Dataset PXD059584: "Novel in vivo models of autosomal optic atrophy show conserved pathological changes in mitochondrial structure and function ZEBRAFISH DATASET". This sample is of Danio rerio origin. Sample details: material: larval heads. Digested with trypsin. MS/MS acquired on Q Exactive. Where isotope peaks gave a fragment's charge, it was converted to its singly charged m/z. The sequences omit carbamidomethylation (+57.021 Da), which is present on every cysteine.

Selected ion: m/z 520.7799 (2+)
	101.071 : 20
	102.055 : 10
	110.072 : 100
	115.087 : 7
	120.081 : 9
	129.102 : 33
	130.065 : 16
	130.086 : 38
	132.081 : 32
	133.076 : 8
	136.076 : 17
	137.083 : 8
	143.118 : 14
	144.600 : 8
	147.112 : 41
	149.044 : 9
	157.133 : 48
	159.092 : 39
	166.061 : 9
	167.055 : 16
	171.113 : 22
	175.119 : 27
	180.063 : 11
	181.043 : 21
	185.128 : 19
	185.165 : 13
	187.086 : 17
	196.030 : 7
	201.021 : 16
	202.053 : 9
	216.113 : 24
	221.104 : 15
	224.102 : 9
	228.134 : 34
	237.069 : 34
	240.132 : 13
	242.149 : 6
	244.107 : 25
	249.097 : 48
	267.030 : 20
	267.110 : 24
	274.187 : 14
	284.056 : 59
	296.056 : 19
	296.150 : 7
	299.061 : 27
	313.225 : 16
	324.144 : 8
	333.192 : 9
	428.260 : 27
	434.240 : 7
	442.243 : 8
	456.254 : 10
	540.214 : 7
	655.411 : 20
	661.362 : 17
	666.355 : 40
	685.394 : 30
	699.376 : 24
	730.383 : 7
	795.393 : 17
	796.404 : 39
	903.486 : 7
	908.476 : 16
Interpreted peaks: 147.112 [y1 +K] | 333.192 [y2 +W] | 434.240 [y3 +T] | 661.362 [y5 +NI] | 456.254 [y7^2 +HI] | 267.110 [b2 +EH] | 129.102 [y1-H2O] | 130.086 [y1-NH3] | 249.097 [b2-H2O] | 102.055 [a1] | 110.072 [immonium H] | 159.092 [immonium W]
Interpretation: EHINITWK
Reliability: highly likely
Modified residues: none | Elemental formula: C48H73N13O13 | Monoisotopic mass: 1039.5451 Da | Share of listed intensity explained: 28% | Bonds covered: 6 of 7 | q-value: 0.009 | From protein: Titin isoform X1 (ttn.1, A0AC58GHJ4) | Position in protein: 8573-8580 | Organism: Danio rerio